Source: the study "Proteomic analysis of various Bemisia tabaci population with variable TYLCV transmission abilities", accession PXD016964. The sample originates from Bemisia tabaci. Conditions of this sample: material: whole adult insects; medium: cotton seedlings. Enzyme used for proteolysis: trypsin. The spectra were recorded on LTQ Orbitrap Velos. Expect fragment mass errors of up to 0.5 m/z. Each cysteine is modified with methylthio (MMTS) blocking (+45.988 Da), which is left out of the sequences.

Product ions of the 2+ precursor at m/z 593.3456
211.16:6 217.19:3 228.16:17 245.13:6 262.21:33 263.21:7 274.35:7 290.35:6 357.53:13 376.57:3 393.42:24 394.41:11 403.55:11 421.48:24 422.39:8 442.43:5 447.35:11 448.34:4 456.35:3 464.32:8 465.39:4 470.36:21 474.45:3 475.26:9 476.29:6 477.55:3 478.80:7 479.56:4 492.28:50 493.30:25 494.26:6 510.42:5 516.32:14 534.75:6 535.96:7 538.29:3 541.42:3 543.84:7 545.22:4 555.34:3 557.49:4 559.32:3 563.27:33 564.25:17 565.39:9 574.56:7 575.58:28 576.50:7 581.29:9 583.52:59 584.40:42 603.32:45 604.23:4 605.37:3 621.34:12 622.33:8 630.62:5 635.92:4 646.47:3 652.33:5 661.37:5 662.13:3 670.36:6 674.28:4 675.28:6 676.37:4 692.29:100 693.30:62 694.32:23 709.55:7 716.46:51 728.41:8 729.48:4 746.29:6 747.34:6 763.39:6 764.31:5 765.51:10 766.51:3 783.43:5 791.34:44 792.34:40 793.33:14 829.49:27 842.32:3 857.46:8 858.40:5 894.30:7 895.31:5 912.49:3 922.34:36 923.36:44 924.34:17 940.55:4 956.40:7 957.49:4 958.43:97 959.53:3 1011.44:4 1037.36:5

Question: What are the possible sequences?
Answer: VQEILSLEVR [0.99]

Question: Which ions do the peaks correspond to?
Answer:
274.35,y2
516.32,y4
603.32,y5
716.46,y6
829.49,y7
958.43,y8
228.16,b2
470.36,b4
670.36,b6
783.43,b7
912.49,b8
940.55,y8-H2O
211.16,b2-NH3
652.33,b6-H2O
765.51,b7-H2O
604.23,y5 M+1
959.53,y8 M+1